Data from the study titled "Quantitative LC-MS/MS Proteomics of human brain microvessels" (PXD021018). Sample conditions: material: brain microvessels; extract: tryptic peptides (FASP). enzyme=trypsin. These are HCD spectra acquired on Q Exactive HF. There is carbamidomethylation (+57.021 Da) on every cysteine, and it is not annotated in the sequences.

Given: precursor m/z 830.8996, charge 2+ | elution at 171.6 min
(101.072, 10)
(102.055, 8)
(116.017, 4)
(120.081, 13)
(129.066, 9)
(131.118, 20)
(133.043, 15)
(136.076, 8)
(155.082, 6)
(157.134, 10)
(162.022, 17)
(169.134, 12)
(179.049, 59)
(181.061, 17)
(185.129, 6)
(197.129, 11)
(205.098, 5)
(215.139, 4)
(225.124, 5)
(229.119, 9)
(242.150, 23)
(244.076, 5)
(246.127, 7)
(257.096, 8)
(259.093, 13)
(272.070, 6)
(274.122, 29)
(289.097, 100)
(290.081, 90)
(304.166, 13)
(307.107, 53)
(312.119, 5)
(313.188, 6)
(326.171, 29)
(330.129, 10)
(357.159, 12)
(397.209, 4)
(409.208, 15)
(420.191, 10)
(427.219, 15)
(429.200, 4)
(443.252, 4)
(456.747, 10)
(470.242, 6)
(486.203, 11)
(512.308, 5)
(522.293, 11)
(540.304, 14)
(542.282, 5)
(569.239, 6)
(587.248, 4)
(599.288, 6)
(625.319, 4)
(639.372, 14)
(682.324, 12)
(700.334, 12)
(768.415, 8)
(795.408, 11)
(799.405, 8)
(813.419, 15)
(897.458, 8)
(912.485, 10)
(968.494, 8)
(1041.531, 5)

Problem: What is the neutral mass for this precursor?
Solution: Subtract 1.00728 from the m/z and multiply the result by 2: 1659.785 Da.

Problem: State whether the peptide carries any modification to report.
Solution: No.

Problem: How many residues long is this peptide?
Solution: It has 14 residues.

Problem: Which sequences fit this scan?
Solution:
#1 ICPVETLVEEAIQC (prob. 0.99)

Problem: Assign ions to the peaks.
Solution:
| m/z | ion |
|---|---|
| 101.07 | imm(Q) |
| 102.06 | imm(E) |
| 133.04 | imm(C(cam)) |
| 179.05 | y1+ |
| 246.13 | a2+ |
| 274.12 | b2+ |
| 289.10 | y2-H2O+ |
| 290.08 | y2-NH3+ |
| 307.11 | y2+ |
| 312.12 | int. EEA-H2O |
| 313.19 | int. AIQ |
| 326.17 | int. PVE |
| 330.13 | int. EEA |
| 357.16 | int. CPV |
| 420.19 | y3+ |
| 427.22 | int. PVET |
| 429.20 | int. VEEA |
| 443.25 | int. VETL |
| 470.24 | b4+ |
| 486.20 | int. CPVE |
| 540.30 | int. PVETL |
| 599.29 | b5+ |
| 639.37 | int. PVETLV |
| 682.32 | b6-H2O+ |
| 700.33 | b6+ |
| 795.41 | b7-H2O+ |
| 813.42 | b7+ |
| 912.49 | b8+ |
| 1041.53 | b9+ |

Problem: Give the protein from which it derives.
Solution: Enoyl-CoA hydratase, mitochondrial (ECHS1, P30084), residues 212 to 225.